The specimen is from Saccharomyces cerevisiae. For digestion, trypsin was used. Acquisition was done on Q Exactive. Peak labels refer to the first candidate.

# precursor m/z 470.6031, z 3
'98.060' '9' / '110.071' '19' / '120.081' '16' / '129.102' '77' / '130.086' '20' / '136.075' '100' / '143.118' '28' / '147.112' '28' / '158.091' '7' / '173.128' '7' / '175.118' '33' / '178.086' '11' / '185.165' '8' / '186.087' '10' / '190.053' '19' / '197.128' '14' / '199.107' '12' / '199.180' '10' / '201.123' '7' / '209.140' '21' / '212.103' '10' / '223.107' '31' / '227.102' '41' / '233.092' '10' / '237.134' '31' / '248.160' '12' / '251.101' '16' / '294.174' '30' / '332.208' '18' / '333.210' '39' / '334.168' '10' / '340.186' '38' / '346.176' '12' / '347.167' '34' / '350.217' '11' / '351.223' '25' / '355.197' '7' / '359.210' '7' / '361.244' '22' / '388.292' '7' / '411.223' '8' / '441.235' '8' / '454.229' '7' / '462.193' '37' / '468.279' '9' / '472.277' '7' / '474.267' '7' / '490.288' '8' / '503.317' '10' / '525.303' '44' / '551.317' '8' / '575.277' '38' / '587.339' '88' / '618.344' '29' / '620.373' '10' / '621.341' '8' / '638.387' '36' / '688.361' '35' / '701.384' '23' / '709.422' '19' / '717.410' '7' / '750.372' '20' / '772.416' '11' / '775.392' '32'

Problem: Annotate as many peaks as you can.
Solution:
129.10	y1-H2O
130.09	y1-NH3
143.12	a2
147.11	y1
237.13	y4-NH3^2
248.16	y2
294.17	y5^2
340.19	internal PEI
355.20	internal KPE
361.24	y3
411.22	internal PEIA
441.24	internal PELT
454.23	internal NPEL
468.28	internal LKPE
472.28	y4-H2O
490.29	y4
525.30	b5
587.34	y5
620.37	b6-H2O
638.39	b6
701.38	y6
709.42	b7
772.42	y7

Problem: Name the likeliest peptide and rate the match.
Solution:
1. GLKPEIANPELTK | 0.99

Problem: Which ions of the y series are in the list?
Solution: y1, y2, y3, y4, y5, y6 and y7.